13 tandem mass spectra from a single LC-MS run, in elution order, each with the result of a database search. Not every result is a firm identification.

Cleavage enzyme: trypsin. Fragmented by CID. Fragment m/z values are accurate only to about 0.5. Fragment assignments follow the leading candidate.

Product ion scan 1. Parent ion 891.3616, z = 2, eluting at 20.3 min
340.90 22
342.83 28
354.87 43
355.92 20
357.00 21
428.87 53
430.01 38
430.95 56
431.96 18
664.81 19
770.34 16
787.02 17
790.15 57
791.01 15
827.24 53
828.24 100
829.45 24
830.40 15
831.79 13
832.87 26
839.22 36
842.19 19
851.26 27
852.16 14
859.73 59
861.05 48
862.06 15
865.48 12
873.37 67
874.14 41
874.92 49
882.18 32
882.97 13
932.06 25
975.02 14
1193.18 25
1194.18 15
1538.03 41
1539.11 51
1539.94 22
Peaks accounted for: 790.15 = y8; 861.05 = y9 +A; 430.95 = y9^2+; 932.06 = y10 +A; 1193.18 = y12 +NM[+15.9949]; 827.24 = y16^2+; 340.90 = y3-H2O; 832.87 = b7-NH3; 975.02 = b9-NH3; 882.18 = parent-H2O^2+; 791.01 = y8 iso1; 862.06 = y9 iso1
First choice: ENSEENM[+15.9949]AASDSAADPK (near certain)
PTMs: oxidation on M7

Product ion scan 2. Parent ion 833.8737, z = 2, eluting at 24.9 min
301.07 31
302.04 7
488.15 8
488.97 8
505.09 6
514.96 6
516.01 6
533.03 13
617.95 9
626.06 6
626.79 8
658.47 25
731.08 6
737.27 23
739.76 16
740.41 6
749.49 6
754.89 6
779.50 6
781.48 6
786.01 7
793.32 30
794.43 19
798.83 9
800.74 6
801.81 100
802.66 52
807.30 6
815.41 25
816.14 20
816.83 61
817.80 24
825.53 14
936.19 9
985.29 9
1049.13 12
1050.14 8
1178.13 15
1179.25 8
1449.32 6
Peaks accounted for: 936.19 = y8; 1049.13 = y9 +L; 1178.13 = y10 +E; 658.47 = y11^2+ +H; 739.76 = y12^2+ +Y; 617.95 = b5; 731.08 = b6 +L; 1449.32 = b12; 516.01 = y9-H2O^2+; 825.53 = parent-NH3^2+; 1050.14 = y9 iso1; 1179.25 = y10 iso1
First choice: TSYHELNQM[+15.9949]AEEAK (very likely)
PTMs: oxidation on M9

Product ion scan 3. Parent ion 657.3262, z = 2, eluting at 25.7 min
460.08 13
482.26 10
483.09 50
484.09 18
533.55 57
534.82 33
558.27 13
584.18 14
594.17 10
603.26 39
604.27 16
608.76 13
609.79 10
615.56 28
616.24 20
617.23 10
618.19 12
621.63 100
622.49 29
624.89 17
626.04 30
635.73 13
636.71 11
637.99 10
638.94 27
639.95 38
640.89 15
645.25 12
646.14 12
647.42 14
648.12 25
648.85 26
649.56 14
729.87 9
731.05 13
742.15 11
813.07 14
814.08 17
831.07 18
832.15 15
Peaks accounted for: 483.09 = y5; 584.18 = y6 +T; 742.15 = y8 +SA; 831.07 = b9; 813.07 = y9 or b9-H2O; 648.12 = parent-H2O^2+
First choice: GTDINASATPPGGR (very likely)
PTMs: none

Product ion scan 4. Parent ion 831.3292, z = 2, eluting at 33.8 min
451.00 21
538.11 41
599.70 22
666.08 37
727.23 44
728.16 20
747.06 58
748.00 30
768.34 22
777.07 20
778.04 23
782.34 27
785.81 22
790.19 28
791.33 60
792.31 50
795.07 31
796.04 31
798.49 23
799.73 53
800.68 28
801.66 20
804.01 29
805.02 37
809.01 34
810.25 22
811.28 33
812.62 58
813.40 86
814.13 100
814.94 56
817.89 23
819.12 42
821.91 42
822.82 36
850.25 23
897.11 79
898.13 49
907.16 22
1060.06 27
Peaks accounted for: 451.00 = y3 +FER; 538.11 = y4 +S; 666.08 = y5 +Q; 897.11 = y7 +AC[+57.0215]; 1060.06 = y8 +Y; 821.91 = parent-H2O^2+; 898.13 = y7 iso1
First choice: EDQDNYAC[+57.0215]QSFER (very likely)
PTMs: carbamidomethylation on C8

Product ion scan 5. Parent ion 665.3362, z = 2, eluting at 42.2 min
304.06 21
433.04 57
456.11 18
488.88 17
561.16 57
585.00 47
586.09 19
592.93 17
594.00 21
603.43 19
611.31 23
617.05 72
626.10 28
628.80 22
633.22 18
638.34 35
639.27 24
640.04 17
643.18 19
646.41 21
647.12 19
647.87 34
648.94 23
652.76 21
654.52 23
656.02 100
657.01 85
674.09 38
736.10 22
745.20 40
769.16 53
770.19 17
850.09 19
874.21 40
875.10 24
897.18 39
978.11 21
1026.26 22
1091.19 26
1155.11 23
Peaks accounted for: 304.06 = y2 +ER; 433.04 = y3 +E; 561.16 = y4 +Q; 674.09 = y5 +L; 745.20 = y6 +A; 874.21 = y7 +E; 594.00 = y10^2+ +EAL; 456.11 = b5; 585.00 = b6 +E; 769.16 = b8 +AL; 897.18 = b9 +Q; 1026.26 = b10 +E; 1155.11 = b11 +E; 586.09 = b6 iso1; 770.19 = b8 iso1; 875.10 = y7 iso1
First choice: AAEALEALQEER (near certain)
PTMs: none

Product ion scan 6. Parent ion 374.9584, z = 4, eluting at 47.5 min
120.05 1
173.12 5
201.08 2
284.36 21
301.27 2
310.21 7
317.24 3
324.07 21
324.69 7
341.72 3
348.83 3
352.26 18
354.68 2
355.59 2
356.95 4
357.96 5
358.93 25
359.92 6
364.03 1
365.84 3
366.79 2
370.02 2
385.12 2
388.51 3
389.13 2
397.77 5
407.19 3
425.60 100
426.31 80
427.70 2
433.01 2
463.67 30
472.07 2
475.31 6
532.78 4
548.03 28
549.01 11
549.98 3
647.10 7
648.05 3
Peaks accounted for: 352.26 = y6^2+; 425.60 = y7^2+ +F; 284.36 = y7^3+; 475.31 = y8^2+ +V; 532.78 = y9^2+ +D; 548.03 = b4; 324.07 = b5^2+ +V; 397.77 = b6^2+ +F; 549.01 = b4 iso1
First choice: RFEDVFVDTLKK (very likely)
PTMs: none

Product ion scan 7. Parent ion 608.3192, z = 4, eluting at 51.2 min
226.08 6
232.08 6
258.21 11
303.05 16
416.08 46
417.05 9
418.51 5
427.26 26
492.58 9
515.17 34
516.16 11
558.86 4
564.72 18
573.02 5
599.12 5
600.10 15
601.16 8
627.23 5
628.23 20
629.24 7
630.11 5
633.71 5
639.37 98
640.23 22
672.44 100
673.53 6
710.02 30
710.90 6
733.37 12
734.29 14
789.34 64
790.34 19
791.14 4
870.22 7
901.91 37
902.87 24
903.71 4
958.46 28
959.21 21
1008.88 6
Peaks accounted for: 232.08 = y2 +GR; 303.05 = y3 +A; 416.08 = y4 +I; 515.17 = y5 +V; 258.21 = y5^2+; 628.23 = y6 +L; 427.26 = y8^2+ +PQ; 710.02 = y13^2+; 789.34 = b14^2+; 901.91 = b16^2+ +PQ; 958.46 = b17^2+ +L; 639.37 = b17^3+; 672.44 = b18^3+ +V; 417.05 = y4 iso1; 516.16 = y5 iso1; 629.24 = y6 iso1
First choice: ILLESGHFDHDQANPQLVIAGR (very likely)
PTMs: none

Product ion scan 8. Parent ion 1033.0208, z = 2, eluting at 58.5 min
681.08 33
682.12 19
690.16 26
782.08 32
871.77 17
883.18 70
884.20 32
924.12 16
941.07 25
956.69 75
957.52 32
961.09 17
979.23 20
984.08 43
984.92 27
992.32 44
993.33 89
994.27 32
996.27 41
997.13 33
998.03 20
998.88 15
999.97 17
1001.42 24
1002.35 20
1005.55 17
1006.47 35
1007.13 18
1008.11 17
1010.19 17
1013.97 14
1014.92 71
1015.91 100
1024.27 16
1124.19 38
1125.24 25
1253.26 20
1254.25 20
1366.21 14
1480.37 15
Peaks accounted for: 681.08 = y6; 782.08 = y7 +T; 883.18 = y8 +T; 996.27 = y9 +L; 1124.19 = y11 +GA; 1253.26 = y12 +E; 1480.37 = y14 +NL; 941.07 = b9; 979.23 = y9-NH3; 924.12 = b9-NH3; 1366.21 = y13 or b14-H2O; 884.20 = y8 iso1; 997.13 = y9 iso1; 1125.24 = y11 iso1
First choice: ANLTNANLEGALTTGNTSFR (near certain)
PTMs: none

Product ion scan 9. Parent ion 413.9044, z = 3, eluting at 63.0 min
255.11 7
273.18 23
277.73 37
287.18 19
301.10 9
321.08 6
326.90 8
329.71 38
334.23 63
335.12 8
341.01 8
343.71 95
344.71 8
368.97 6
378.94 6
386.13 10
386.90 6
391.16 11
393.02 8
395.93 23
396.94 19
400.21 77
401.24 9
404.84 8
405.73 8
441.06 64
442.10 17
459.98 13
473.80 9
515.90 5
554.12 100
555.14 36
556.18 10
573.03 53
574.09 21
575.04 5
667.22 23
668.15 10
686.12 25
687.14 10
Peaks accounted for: 441.06 = y3 +FFK; 554.12 = y4 +L; 667.22 = y5 +L; 334.23 = y5^2+; 459.98 = b4; 573.03 = b5 +I; 287.18 = b5^2+; 686.12 = b6 +L; 343.71 = b6^2+; 400.21 = b7^2+ +L; 473.80 = b8^2+ +F; 326.90 = b3-H2O; 391.16 = b7-H2O^2+ or y6^2+; 442.10 = y3 iso1; 555.14 = y4 iso1; 574.09 = b5 iso1; 668.15 = y5 iso1; 687.14 = b6 iso1
First choice: SKEDILLFFK (toss-up); else TKDDILLFFK (toss-up)

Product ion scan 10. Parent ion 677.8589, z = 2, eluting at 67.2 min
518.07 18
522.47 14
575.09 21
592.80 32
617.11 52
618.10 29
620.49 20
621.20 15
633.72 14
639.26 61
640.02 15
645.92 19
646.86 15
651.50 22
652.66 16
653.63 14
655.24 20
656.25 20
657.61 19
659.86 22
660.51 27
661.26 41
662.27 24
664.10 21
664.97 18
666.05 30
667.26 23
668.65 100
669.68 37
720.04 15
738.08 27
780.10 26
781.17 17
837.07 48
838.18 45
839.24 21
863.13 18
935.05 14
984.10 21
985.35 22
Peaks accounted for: 617.11 = y5; 780.10 = y6 +Y; 837.07 = y7 +G; 984.10 = y8 +F; 518.07 = b5; 575.09 = b6 +G; 738.08 = b7 +Y; 720.04 = b7-H2O; 668.65 = parent-H2O^2+
First choice: AGELFGYPLM[+15.9949]IK (very likely)
PTMs: oxidation on M10

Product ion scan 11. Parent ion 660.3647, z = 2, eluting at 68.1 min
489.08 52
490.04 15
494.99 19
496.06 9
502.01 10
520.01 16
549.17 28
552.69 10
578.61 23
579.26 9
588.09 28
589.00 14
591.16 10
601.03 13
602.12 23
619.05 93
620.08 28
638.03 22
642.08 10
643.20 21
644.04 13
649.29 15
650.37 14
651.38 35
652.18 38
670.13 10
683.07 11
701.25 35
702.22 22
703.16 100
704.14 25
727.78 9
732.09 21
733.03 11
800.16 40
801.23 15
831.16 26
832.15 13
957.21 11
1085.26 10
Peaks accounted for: 489.08 = y4; 588.09 = y5 +V; 701.25 = y6 +L; 1085.26 = y10; 578.61 = y11^2+ +A; 619.05 = b6; 732.09 = b7 +L; 831.16 = b8 +V; 601.03 = b6-H2O; 651.38 = parent-H2O^2+; 652.18 = parent-NH3^2+; 490.04 = y4 iso1; 589.00 = y5 iso1; 620.08 = b6 iso1; 733.03 = b7 iso1; 832.15 = b8 iso1
First choice: YAIDVGLVNVEK (likely); else YAIDGVLVNVEK (long shot)

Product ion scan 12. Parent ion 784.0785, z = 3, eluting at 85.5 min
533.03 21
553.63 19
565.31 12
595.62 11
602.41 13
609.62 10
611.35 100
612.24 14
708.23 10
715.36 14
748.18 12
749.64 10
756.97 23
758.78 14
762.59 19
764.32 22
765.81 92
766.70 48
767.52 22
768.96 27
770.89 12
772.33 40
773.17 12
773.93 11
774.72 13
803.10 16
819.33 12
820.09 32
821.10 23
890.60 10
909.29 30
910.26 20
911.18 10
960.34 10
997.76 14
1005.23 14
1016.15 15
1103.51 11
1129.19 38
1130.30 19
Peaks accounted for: 533.03 = y5; 803.10 = y8 +GNV; 611.35 = y12^2+; 765.81 = y15^2+ +PVL; 820.09 = b7; 1016.15 = b9 +PV; 1129.19 = b10 +L; 909.29 = b17^2+; 1130.30 = b10 iso1
First choice: M[+15.9949]LELGM[+15.9949]IPVLPSFSGNVPAAFK (very likely)
PTMs: oxidation on M1 and oxidation on M6

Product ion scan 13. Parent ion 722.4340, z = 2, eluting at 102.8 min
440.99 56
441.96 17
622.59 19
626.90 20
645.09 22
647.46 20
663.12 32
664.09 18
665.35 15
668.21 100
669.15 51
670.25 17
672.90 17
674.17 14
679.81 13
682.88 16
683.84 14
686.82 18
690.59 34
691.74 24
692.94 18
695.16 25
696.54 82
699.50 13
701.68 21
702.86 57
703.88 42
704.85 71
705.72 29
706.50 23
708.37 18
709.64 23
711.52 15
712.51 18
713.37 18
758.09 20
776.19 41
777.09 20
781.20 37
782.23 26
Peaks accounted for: 668.21 = y6; 781.20 = y7 +L; 663.12 = b6; 776.19 = b7 +L; 645.09 = b6-H2O; 664.09 = b6 iso1; 669.15 = y6 iso1; 777.09 = b7 iso1
First choice: SLFDSLLPLILGR (very likely)
PTMs: none